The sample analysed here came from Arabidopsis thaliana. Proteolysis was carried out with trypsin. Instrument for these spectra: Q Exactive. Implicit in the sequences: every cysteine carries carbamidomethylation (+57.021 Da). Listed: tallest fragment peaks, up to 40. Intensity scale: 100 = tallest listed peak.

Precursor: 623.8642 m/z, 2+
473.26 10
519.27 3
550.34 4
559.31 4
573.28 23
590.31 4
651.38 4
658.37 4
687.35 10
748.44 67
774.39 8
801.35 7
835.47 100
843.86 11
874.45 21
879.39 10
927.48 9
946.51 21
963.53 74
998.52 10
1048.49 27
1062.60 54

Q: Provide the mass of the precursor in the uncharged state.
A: Mass (neutral) 1245.714 Da, computed as (m/z − 1.00728) × 2.

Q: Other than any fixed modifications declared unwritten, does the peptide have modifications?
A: No reportable modification.

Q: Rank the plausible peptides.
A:
  AIVQSPTYIVR: secure

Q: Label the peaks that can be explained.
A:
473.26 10 y8-H2O²⁺
519.27 3 unknown
550.34 4 y4
559.31 4 unknown
573.28 23 unknown
590.31 4 unknown
651.38 4 y5
658.37 4 unknown
687.35 10 unknown
748.44 67 y6
774.39 8 unknown
801.35 7 unknown
835.47 100 y7
843.86 11 unknown
874.45 21 unknown
879.39 10 unknown
927.48 9 unknown
946.51 21 y8-NH3
963.53 74 y8
998.52 10 unknown
1048.49 27 unknown
1062.60 54 y9

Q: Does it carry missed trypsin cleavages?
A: Count: 0.

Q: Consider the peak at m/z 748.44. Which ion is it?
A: m/z: 748.44 | Ion: y6 | Description: the last 6 residues (PTYIVR), charge 1+

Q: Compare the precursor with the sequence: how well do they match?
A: With a calculated m/z of 623.8613, the error comes to +4.6 ppm.

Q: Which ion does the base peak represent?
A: You are looking at y7 at m/z 835.47, which corresponds to the last 7 residues (SPTYIVR), charge 1+.